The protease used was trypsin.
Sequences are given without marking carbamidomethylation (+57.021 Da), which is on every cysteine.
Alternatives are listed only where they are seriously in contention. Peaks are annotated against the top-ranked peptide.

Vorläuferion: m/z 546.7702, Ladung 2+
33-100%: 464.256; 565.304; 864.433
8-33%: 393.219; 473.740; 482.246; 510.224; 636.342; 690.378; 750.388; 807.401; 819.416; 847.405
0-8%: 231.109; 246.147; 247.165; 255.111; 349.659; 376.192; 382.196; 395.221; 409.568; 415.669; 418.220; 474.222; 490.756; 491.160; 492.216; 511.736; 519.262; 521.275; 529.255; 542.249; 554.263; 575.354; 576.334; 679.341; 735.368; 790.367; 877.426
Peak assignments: 376.19 y3-NH3, 393.22 y3, 464.26 y4, 473.74 y10-NH3++, 482.25 y10++, 510.22 b6-H2O, 565.30 y5, 636.34 y6, 750.39 y7, 790.37 y8-NH3, 807.40 y8, 847.41 b9, 864.43 y9
Putative peptide: EVGGNATAFAR
Posterior probability: 99%
PTMs: none
Molecular formula: C46H73N15O16
Matched intensity: 64%
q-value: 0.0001
Neutral mass: 1091.526 Da